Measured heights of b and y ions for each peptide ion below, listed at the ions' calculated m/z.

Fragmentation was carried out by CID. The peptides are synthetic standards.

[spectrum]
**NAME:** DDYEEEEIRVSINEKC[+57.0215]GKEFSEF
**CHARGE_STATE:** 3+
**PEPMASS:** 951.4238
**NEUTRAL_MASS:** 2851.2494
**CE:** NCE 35
# MZ	RA	Ion
295.13	2	y(2)
382.16	3	y(3)
394.12	11	b(3)
422.20	7	y(7)^2
502.21	1	y(8)^2
523.17	11	b(4)
529.23	6	y(4)
566.26	12	y(9)^2
590.24	14	b(9)^2
630.78	4	y(10)^2
652.21	10	b(5)
658.27	6	y(5)
683.29	7	b(11)^2
687.80	11	y(11)^2
744.35	12	y(12)^2
781.25	11	b(6)
786.37	18	y(6)
787.86	14	y(13)^2
837.40	22	y(14)^2
843.39	31	y(7)
861.38	11	b(14)^2
910.29	26	b(7)
915.45	63	y(15)^2
925.43	7	b(15)^2
971.99	43	y(16)^2
1003.42	49	y(8)
1005.44	36	b(16)^2
1023.38	7	b(8)
1033.95	6	b(17)^2
1036.51	46	y(17)^2
1098.00	48	b(18)^2
1101.03	73	y(18)^2
1131.51	25	y(9)
1162.52	27	b(19)^2
1165.55	100	y(19)^2
1179.48	26	b(9)
1230.07	52	y(20)^2
1236.06	67	b(20)^2
1260.56	12	y(10)
1278.55	19	b(10)
1279.57	54	b(21)^2
1311.61	25	y(21)^2
1344.09	23	b(22)^2
1365.58	16	b(11)
1369.12	1	y(22)^2
1374.60	23	y(11)
1478.66	20	b(12)
1487.68	5	y(12)
1574.72	5	y(13)
1592.71	8	b(13)
1673.78	2	y(14)
1721.75	14	b(14)
1829.89	1	y(15)
1849.84	2	b(15)

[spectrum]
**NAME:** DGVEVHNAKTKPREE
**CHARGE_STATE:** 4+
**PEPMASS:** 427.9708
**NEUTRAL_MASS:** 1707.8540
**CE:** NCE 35
# MZ	RA	Ion
148.06	1	y(1)
173.06	3	b(2)
220.12	1	y(5)^3
253.80	4	y(6)^3
265.63	2	y(4)^2
272.12	3	b(3)
277.10	1	y(2)
296.50	1	y(7)^3
317.49	1	b(9)^3
319.15	1	b(6)^2
320.18	1	y(8)^3
329.68	1	y(5)^2
351.18	1	b(10)^3
358.20	2	y(9)^3
376.17	1	b(7)^2
380.20	2	y(6)^2
393.88	1	b(11)^3
401.17	2	b(4)
403.88	23	y(10)^3
433.20	1	y(3)
436.91	37	y(11)^3
444.25	1	y(7)^2
475.74	1	b(9)^2
478.26	1	b(13)^3
479.92	100	y(12)^3
500.24	1	b(5)
512.94	60	y(13)^3
521.27	5	b(14)^3
526.26	2	b(10)^2
530.26	4	y(4)
531.95	41	y(14)^3
536.79	6	y(9)^2
590.31	1	b(11)^2
605.32	4	y(10)^2
637.29	1	b(6)
654.85	3	y(11)^2
658.35	1	y(5)
719.38	1	y(12)^2
759.40	1	y(6)
768.91	1	y(13)^2
781.41	1	b(14)^2
797.42	1	y(14)^2
822.37	1	b(8)
887.49	1	y(7)
950.47	1	b(9)
958.53	1	y(8)
1072.57	1	y(9)

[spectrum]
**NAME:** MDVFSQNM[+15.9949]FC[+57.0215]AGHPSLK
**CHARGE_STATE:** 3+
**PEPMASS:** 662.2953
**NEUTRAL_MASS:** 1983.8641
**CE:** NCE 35
# MZ	RA	Ion
247.07	13	b(2)
260.20	1	y(2)
291.17	1	y(5)^2
319.68	1	y(6)^2
346.14	13	b(3)
347.23	2	y(3)
355.20	1	y(7)^2
435.22	2	y(8)^2
444.28	5	y(4)
493.21	4	b(4)
508.75	3	y(9)^2
580.24	16	b(5)
581.34	1	y(5)
582.27	1	y(10)^2
638.36	2	y(6)
639.29	14	y(11)^2
703.32	9	y(12)^2
708.30	2	b(6)
709.40	3	y(7)
746.84	50	y(13)^2
771.30	1	b(13)^2
819.83	2	b(14)^2
820.37	100	y(14)^2
822.35	2	b(7)
863.34	1	b(15)^2
869.91	68	y(15)^2
919.89	2	b(16)^2
927.42	43	y(16)^2
969.38	1	b(8)
1016.50	1	y(9)
1116.45	1	b(9)
1163.53	1	y(10)
1277.58	1	y(11)
1347.52	1	b(11)
1404.54	1	b(12)
1405.64	1	y(12)
1492.67	1	y(13)
1541.60	1	b(13)